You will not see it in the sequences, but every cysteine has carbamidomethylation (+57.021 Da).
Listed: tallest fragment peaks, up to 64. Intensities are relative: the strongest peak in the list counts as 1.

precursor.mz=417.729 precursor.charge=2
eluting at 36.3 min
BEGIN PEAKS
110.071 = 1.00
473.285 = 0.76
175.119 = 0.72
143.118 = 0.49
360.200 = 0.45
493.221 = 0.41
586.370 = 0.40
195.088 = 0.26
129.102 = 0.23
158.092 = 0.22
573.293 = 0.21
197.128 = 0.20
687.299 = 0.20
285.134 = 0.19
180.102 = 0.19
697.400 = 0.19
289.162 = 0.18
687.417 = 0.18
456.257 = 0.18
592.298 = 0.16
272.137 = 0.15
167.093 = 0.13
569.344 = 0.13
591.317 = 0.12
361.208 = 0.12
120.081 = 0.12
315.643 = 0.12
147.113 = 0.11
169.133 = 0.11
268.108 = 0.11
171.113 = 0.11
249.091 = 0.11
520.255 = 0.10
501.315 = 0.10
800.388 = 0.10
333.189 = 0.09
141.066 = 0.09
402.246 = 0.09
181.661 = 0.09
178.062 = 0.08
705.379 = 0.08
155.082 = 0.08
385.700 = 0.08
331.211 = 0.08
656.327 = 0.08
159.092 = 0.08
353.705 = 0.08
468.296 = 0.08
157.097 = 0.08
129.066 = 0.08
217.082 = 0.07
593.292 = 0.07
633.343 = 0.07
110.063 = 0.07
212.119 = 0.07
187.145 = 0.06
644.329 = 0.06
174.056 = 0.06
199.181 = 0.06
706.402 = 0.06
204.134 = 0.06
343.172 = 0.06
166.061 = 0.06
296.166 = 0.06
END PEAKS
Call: M(ox)TILANR
Confidence: secure
Competing matches: none found
Chemical formula: C34H63N11O11S
Protein: Putative S-adenosyl-L-methionine-dependent methyltransferase Rv0726c (Rv0726c, P9WFI7)
Residues: 239-245
Protein's organism: Mycobacterium tuberculosis
Precursor neutral mass: 833.443 Da
Order not shown by the fragments: none
Annotated peaks: {"473.285": "y4", "175.119": "y1", "360.200": "y3", "586.370": "y5", "158.092": "y1-NH3", "289.162": "y2", "687.417": "y6", "456.257": "y4-NH3", "272.137": "y2-NH3", "569.344": "y5-NH3", "249.091": "b2", "343.172": "y3-NH3"}
Probable second peptide in the scan: AVANGHTDVLGHCTGR, charge 4, m/z 416.95; its peaks: b2 171.113, y3 333.189, y4 493.221, y6 687.299, y7 800.388

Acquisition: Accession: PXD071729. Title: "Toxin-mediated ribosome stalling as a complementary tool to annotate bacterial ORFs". Sample origin: Mycobacterium tuberculosis H37Rv. Peptides were generated by digestion with trypsin. Note that the instrument was Orbitrap Eclipse.